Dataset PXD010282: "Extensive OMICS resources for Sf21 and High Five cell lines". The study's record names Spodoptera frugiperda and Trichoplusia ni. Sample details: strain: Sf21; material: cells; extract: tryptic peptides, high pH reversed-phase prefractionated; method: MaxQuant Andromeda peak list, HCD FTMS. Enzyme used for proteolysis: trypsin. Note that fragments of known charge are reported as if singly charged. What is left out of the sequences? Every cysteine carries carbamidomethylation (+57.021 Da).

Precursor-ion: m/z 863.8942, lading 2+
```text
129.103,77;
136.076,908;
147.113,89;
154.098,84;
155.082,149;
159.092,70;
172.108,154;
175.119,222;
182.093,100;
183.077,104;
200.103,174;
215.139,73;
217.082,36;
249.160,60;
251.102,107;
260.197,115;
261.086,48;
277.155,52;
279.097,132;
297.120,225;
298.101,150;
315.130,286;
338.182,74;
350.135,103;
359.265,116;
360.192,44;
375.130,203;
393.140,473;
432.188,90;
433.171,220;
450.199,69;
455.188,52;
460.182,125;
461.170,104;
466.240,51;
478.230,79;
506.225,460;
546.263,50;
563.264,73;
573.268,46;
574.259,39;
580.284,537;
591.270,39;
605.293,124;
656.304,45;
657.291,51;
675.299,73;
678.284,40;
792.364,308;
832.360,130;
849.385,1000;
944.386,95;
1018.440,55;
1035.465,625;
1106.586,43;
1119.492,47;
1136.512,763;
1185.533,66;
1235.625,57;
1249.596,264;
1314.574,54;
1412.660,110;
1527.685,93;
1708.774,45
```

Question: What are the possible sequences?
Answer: QADYLTWGPDNQYR
Confidence in the match: almost certain
Not ruled out: none found

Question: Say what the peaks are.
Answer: 175.119 (y1 +R), 338.182 (y2 +Y), 466.240 (y3 +Q), 580.284 (y4 +N), 792.364 (y6 +PD), 849.385 (y7 +G), 1035.465 (y8 +W), 1136.512 (y9 +T), 1249.596 (y10 +L), 1412.660 (y11 +Y), 1527.685 (y12 +D), 200.103 (b2 +QA), 315.130 (b3 +D), 678.284 (y5-NH3), 832.360 (y7-NH3), 1018.440 (y8-NH3), 1119.492 (y9-NH3), 182.093 (b2-H2O), 183.077 (b2-NH3), 297.120 (b3-H2O), 298.101 (b3-NH3), 460.182 (b4-H2O), 461.170 (b4-NH3), 573.268 (b5-H2O), 675.299 (b6-NH3), 172.108 (a2), 155.082 (int. GP), 215.139 (int. LT), 249.160 (int. YL-CO), 251.102 (int. DY-CO), 277.155 (int. YL), 279.097 (int. DY), 350.135 (int. ADY), 455.188 (int. PDNQ), 136.076 (imm Y), 159.092 (imm W)

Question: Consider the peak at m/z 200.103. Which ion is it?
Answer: What appears at m/z 200.103 is b2, namely the first 2 residues (QA), charge 1+.